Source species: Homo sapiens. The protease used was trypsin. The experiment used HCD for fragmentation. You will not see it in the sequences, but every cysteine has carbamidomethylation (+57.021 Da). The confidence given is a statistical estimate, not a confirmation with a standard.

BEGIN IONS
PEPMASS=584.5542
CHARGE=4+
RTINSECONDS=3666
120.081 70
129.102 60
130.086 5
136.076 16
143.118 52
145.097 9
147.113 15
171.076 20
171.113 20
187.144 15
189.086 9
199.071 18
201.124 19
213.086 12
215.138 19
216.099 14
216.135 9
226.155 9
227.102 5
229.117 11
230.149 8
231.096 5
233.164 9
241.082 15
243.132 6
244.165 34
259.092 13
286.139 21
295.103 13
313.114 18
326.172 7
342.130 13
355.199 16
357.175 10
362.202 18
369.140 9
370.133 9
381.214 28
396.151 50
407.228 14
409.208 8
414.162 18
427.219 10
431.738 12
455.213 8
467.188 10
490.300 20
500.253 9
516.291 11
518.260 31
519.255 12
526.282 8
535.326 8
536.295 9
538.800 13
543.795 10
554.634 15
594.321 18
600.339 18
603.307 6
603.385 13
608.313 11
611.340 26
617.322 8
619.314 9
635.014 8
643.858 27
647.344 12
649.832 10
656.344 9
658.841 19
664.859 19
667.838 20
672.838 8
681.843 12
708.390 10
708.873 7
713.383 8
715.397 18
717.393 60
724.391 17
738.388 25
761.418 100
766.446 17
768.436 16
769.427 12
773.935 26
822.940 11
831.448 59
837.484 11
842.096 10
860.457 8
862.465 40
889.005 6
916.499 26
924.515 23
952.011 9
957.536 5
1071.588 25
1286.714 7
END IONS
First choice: ESNTAGIDIFSKFSAYIKNTK as its M+1 isotope
Est. probability: 0.90
Chemical formula: C105H164N26O34; Monoisotopic mass: 2333.1903 Da; Organism: Homo sapiens; Residues the ladder does not order: E1-T4, G6-I7, N19-T20
What each peak is:
m/z 120.081: imm. F
m/z 129.102: y(1)-H2O
m/z 130.086: y(1)-NH3
m/z 136.076: imm. Y
m/z 147.113: y(1)
m/z 189.086: a(2)
m/z 199.071: b(2)-H2O
m/z 230.149: y(2)-H2O
m/z 286.139: internal GID
m/z 313.114: b(3)-H2O
m/z 357.175: internal AGID
m/z 362.202: y(3)
m/z 414.162: b(4)-H2O
m/z 490.300: y(4)
m/z 516.291: y(13)(3+)
m/z 536.295: y(9)(2+)
m/z 554.634: y(14)(3+)
m/z 600.339: y(10)(2+)
m/z 603.385: y(5)
m/z 611.340: y(16)(3+)
m/z 635.014: y(17)(3+)
m/z 643.858: y(11)(2+)
m/z 708.390: y(12)-H2O(2+)
m/z 708.873: y(12)-NH3(2+)
m/z 717.393: y(12)(2+)
m/z 766.446: y(6)
m/z 773.935: y(13)(2+)
m/z 822.940: y(14)-NH3(2+)
m/z 831.448: y(14)(2+)
m/z 837.484: y(7)
m/z 916.499: y(16)(2+)
m/z 924.515: y(8)
m/z 952.011: y(17)(2+)
m/z 1071.588: y(9)
m/z 1286.714: y(11)